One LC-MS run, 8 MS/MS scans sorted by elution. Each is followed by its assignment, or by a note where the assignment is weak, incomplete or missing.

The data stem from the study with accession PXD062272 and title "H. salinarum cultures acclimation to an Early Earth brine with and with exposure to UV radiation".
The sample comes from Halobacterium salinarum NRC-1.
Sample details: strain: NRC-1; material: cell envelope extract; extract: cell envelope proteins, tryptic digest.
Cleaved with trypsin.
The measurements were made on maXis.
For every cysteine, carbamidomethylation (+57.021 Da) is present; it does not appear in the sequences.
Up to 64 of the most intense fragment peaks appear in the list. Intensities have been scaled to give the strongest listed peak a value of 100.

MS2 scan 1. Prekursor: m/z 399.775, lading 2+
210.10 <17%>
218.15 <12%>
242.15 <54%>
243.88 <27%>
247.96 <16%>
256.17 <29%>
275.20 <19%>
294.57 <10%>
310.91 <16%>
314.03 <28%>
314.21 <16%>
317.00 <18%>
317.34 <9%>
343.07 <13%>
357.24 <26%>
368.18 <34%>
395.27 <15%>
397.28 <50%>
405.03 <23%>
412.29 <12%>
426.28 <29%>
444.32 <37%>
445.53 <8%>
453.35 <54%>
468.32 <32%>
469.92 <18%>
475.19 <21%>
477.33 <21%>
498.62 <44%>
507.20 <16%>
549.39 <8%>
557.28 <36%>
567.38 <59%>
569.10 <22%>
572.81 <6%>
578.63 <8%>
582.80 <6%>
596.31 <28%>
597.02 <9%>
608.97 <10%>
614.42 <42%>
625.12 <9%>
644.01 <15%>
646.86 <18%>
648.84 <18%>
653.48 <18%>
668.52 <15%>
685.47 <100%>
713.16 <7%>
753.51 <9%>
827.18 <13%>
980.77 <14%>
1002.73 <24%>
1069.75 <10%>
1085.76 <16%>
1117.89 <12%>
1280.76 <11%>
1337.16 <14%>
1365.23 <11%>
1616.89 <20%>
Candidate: IAAVLLAK, 85%; or something else, 15%
Backbone bonds with an ion: 5 of 7 | Measured neutral mass: 797.535 Da
Ions assigned:
y2: 218.15
y3-NH3: 314.21
y4: 444.32
b5: 468.32
y6: 614.42
y7: 685.47

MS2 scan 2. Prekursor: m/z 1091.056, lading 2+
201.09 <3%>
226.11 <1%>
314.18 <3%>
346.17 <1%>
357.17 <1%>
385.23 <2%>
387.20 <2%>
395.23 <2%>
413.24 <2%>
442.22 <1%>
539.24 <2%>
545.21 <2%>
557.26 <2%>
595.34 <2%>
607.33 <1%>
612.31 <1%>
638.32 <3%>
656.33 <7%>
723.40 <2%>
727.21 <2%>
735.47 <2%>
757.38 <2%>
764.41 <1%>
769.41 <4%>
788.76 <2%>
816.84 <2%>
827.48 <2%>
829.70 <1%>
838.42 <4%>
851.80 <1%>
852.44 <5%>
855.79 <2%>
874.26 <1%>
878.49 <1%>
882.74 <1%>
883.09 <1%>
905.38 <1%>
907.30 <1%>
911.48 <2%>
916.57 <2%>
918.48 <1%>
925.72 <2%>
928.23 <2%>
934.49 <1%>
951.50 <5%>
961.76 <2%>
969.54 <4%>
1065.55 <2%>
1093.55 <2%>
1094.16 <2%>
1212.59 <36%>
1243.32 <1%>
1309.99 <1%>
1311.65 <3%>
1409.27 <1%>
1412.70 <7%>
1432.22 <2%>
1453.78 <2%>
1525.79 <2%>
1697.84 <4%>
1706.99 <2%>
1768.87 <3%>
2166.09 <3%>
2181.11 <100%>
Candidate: EALVAGDITVPTERPQSAGGGGV, 90%
Backbone bonds with an ion: 9 of 22 | Measured neutral mass: 2180.097 Da
Ions assigned:
b2: 201.09
y5: 346.17
internal TER: 387.20
b4-H2O: 395.23
b4: 413.24
b7-H2O: 638.32
b7: 656.33
b8: 769.41
b9-H2O: 852.44
b18 2+: 918.48
y20 2+: 934.49
b10-H2O: 951.50
b10: 969.54
y13: 1212.59
y14: 1311.65
y15: 1412.70
y16: 1525.79
y18: 1697.84
y19: 1768.87
p: 2181.11

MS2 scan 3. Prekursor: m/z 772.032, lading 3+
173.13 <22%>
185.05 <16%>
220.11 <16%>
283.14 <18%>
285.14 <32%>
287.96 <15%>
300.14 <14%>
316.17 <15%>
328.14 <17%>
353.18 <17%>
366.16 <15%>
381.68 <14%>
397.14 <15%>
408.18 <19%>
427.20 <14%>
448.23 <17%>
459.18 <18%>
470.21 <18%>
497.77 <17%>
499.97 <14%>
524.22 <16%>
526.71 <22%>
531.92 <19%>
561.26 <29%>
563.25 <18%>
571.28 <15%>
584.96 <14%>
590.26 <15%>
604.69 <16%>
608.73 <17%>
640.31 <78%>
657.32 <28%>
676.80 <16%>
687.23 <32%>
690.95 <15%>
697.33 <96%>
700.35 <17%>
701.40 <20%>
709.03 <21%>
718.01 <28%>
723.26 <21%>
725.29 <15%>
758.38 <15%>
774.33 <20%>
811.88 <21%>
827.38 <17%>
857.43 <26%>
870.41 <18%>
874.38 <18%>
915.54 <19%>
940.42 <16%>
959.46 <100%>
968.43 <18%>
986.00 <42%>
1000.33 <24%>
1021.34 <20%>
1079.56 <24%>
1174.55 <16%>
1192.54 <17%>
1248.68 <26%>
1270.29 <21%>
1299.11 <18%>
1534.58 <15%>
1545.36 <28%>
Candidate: TVNSSSVSTIDTYYVGFNMTK, 60%; or something else, 40%
Measured neutral mass: 2313.074 Da
Ions assigned:
a2: 173.13
y5: 640.31
b7-H2O: 657.32
y6: 697.33
y14-NH3 2+: 811.88
y8: 959.46
b12-H2O: 1174.55

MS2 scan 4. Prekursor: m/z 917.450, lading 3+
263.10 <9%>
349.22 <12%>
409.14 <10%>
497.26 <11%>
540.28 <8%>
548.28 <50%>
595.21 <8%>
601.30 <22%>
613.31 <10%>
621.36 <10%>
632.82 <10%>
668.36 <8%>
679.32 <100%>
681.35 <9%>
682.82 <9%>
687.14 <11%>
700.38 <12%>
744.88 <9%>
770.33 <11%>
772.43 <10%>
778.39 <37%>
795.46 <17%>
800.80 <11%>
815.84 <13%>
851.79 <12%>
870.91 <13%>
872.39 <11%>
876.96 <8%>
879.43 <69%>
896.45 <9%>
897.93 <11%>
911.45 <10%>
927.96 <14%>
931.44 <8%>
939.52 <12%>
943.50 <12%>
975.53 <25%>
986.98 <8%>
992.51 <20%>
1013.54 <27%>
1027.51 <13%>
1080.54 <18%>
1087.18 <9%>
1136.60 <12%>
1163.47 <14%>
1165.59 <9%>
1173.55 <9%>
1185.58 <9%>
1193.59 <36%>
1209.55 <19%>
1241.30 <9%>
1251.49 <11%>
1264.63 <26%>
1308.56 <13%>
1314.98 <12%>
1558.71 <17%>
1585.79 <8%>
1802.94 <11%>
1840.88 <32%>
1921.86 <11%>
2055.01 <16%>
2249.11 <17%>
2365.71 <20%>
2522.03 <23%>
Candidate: LVDGLTTIEATEGGEAGGSLTVMGTTNR, 90%
Backbone bonds with an ion: 10 of 27 | Measured neutral mass: 2749.328 Da
Ions assigned:
y10 2+: 540.28
y5: 548.28
y13 2+: 632.82
y6: 679.32
b7: 700.38
y7: 778.39
b8-H2O: 795.46
y8: 879.43
p-H2O 3+: 911.45
y9: 992.51
b10: 1013.54
y12: 1193.59
y13: 1264.63

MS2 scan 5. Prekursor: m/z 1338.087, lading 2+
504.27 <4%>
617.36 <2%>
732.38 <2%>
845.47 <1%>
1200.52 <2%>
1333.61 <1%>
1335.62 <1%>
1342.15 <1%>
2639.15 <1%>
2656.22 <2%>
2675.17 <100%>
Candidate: FQSISVDSDDTFDEEDIDISELR, 90%
Backbone bonds with an ion: 6 of 22 | Measured neutral mass: 2674.159 Da
Ions assigned:
y4: 504.27
y5: 617.36
y6: 732.38
y7: 845.47
y21 2+: 1200.52
y11: 1333.61
p: 2675.17

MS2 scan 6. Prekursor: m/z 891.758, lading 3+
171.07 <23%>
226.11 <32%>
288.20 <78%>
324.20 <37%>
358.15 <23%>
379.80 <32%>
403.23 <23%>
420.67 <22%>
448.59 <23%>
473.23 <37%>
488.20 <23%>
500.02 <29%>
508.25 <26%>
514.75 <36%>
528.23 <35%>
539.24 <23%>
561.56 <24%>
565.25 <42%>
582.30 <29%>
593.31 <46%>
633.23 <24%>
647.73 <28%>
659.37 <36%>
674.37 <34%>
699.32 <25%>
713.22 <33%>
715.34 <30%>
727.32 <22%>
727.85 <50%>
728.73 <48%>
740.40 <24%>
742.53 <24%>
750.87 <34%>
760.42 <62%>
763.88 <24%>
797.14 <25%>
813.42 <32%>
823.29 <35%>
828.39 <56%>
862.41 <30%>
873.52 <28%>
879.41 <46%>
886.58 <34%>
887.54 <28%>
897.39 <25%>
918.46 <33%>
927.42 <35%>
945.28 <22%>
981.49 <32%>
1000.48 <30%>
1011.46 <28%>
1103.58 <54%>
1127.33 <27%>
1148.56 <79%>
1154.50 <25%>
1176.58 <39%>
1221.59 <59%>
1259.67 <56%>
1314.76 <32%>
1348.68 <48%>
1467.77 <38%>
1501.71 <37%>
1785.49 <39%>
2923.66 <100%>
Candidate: QAAADIESEIQAVQAETDETVADIR, 90%
Backbone bonds with an ion: 6 of 24 | Measured neutral mass: 2672.252 Da
Ions assigned:
y2: 288.20
y3: 403.23
y6: 674.37
b7: 699.32
y13-NH3 2+: 715.34
y14-NH3 2+: 750.87
b9-H2O: 897.39
y8: 918.46
b10-NH3: 1011.46
y10: 1148.56

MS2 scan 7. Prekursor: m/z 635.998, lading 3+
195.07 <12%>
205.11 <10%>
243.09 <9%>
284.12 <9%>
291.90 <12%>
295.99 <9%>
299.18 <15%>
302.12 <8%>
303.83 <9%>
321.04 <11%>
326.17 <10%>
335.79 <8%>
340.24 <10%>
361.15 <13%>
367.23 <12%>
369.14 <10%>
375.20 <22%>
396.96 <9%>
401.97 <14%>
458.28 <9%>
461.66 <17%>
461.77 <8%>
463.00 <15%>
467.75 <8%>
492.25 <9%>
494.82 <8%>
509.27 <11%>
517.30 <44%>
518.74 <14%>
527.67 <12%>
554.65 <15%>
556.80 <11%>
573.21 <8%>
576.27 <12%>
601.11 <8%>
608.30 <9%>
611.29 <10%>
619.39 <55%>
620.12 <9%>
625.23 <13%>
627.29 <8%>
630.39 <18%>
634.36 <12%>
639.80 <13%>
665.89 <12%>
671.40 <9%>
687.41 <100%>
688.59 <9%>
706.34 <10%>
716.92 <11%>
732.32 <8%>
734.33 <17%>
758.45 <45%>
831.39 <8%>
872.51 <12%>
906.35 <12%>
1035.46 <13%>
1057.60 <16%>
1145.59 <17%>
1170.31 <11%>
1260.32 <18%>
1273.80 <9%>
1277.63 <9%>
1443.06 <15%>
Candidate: EEAGSYLVGELAGLLTQR, 90%
Backbone bonds with an ion: 6 of 17 | Measured neutral mass: 1904.972 Da
Ions assigned:
b4-H2O: 369.14
y4: 517.30
y5: 630.39
y6: 687.41
b7-H2O: 732.32
y7: 758.45
b8-H2O: 831.39
b10: 1035.46
y10: 1057.60

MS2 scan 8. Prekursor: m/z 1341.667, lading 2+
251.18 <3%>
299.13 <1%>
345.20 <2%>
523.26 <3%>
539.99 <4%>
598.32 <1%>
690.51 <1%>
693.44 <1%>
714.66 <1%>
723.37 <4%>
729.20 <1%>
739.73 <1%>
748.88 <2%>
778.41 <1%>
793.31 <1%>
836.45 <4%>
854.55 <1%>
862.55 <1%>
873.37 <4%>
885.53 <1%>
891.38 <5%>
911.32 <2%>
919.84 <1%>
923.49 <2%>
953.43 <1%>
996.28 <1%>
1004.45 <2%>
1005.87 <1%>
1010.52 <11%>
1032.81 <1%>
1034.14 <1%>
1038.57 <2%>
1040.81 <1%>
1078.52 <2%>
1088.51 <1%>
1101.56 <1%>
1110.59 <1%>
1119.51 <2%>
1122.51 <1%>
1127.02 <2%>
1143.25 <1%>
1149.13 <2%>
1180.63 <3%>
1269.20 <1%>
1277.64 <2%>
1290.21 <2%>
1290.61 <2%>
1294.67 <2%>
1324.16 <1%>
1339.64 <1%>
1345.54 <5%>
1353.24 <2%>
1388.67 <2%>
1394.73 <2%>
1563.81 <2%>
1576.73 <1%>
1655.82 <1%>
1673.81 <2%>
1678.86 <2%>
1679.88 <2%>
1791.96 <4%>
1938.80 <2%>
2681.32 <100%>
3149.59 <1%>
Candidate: GADTFDQGVIDGIVNAVSSISLFSGGR, 90%
Backbone bonds with an ion: 10 of 26 | Measured neutral mass: 2681.319 Da
Ions assigned:
y5: 523.26
y7: 723.37
y8: 836.45
b9-H2O: 873.37
b9: 891.38
y9: 923.49
y10: 1010.52
y12: 1180.63
y25 2+: 1277.64
y13: 1294.67
b14: 1388.67
y17: 1678.86
y18: 1791.96